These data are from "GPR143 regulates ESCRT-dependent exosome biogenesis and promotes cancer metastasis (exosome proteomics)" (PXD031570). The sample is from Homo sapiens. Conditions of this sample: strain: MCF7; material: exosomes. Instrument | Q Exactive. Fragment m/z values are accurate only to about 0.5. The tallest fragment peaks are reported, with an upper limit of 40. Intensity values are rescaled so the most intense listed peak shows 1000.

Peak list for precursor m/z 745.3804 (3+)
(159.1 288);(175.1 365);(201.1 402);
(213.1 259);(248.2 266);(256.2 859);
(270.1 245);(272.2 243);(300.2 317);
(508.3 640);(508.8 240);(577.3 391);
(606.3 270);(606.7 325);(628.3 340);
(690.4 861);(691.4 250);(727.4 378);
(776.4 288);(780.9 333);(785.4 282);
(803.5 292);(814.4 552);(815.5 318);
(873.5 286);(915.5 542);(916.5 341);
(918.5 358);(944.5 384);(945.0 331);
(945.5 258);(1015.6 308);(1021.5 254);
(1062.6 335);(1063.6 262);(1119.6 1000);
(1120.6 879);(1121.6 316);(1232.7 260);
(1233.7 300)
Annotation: no ion series assigned
Best candidate: unassigned